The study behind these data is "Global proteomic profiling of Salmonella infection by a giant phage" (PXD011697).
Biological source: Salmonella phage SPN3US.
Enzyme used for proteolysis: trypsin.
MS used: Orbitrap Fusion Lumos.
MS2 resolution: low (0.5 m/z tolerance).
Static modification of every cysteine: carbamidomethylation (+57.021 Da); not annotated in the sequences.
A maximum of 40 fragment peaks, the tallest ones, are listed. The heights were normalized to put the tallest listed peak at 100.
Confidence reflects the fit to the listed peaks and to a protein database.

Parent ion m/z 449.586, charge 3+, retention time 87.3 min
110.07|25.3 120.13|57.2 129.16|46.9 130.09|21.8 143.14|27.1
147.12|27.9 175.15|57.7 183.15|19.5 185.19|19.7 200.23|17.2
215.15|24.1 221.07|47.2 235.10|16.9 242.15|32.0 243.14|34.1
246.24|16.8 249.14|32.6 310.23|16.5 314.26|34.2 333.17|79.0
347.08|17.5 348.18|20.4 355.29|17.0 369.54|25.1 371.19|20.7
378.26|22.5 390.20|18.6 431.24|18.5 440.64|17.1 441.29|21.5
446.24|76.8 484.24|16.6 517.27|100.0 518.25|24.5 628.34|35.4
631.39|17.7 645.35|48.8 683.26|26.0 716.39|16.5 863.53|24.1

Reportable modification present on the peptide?
No.

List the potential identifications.
AGIIEFAQALSAR
Assignment confidence: confident
Close rivals: none found

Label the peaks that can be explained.
517.27 y5 | 333.17 y3 | 446.24 y4 | 175.15 y1 | 120.13 Imm-F | 645.35 y6 | 129.16 b2 | 242.15 b3 | 518.25 y5 isotope | 863.53 y8 | 631.39 b6 | 355.29 b4 | 246.24 y2 | 484.24 b5 | 716.39 y7

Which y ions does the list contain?
y1, y2, y3, y4, y5, y6, y7 and y8.

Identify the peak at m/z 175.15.
Identity of m/z 175.15: y1 - the last residue (R), charge 1+.

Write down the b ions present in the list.
b2, b3, b4, b5 and b6.